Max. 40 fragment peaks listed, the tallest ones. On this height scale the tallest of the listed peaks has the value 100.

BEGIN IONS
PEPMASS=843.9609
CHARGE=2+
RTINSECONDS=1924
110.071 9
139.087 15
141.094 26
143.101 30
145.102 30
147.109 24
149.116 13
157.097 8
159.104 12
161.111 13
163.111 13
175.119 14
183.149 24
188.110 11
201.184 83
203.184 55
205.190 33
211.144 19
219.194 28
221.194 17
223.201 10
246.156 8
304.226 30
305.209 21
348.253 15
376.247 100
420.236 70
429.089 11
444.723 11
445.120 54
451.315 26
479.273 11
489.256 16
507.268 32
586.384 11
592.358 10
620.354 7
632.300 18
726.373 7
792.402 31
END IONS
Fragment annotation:
451.315 → y1 +K(itraq8)
420.236 → b1 +(itraq8)-D
507.268 → b2 +S
620.354 → b3 +I
792.402 → b5 +GD
489.256 → b2-H2O
479.273 → a2
592.358 → a3
305.209 → intact tag
Putative peptide: (itraq8)-DSIGDIDSEK(itraq8)
Certainty: 0.90
Modifications: an iTRAQ 8-plex tag on the N-terminus and an iTRAQ 8-plex tag on K10; Molecular formula: C57[13C]14H119N17[15N]2O27; Calculated mass: 1685.8933 Da; Precursor mass error: +8.3 ppm; Intensity explained: 23%; Backbone bonds with an ion: 5 of 9; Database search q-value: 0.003

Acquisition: Source species: Rattus rattus. Sample details: material: INS-1E insulinoma cells; strain: INS-1E. The digestion used trypsin. Peptides were fragmented with HCD and the spectra were recorded on LTQ Orbitrap Velos.